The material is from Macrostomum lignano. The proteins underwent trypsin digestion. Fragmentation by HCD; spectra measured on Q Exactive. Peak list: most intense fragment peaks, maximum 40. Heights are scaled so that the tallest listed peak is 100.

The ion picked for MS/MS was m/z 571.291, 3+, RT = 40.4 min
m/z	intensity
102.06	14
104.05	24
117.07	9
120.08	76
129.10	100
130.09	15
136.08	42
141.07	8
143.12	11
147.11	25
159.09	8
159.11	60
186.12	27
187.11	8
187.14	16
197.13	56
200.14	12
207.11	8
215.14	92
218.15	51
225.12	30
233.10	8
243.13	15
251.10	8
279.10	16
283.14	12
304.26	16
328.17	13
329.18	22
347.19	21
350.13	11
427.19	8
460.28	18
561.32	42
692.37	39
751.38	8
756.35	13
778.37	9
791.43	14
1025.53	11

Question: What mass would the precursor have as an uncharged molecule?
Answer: Taking the proton mass 1.00728 off the m/z and then multiplying by 3 gives 1710.851 Da.

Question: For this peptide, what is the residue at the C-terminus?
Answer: K, that is, lysine.

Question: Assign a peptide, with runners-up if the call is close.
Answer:
  ELGSDGKSFVMTLEAK | 99%

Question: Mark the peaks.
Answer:
147.11,y1
218.15,y2
347.19,y3
460.28,y4
561.32,y5
692.37,y6
791.43,y7
1025.53,y9
243.13,b2
129.10,y1-H2O
130.09,y1-NH3
200.14,y2-H2O
329.18,y3-H2O
225.12,b2-H2O
756.35,b8-H2O
102.06,a1
215.14,a2
186.12,GK internal
233.10,MT internal
104.05,imm(M)
120.08,imm(F)